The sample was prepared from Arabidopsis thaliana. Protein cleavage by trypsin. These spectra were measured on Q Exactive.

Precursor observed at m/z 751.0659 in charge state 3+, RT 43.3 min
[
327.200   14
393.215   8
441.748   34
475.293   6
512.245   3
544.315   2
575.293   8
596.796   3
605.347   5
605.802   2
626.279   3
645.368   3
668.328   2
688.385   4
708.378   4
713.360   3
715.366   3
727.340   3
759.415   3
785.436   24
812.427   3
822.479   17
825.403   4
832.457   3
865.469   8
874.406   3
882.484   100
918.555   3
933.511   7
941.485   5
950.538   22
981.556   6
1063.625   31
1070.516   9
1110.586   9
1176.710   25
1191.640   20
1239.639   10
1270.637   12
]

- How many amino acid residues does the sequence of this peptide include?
  It contains 21 residues.

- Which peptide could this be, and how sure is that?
  LSPVFTGGPGVEEVPPIWVDR
ID confidence: 99%
Could also be: nothing close

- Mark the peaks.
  {"y4+": 575.293, "y5+": 688.385, "y6+": 785.436, "y6++": 393.215, "y7+": 882.484, "y7++": 441.748, "y8+": 981.556, "y9+": 1110.586, "y10+": 1239.639, "b5+": 544.315, "b6+": 645.368, "b8+": 759.415, "b13+": 1270.637, "y7-NH3+": 865.469, "int PPIWVD": 708.378}
Looks chimeric with: INVLLQAYISQLK, 2+, precursor 751.95. Ions: y7+ 822.479, y8+ 950.538, y9+ 1063.625, y10+ 1176.710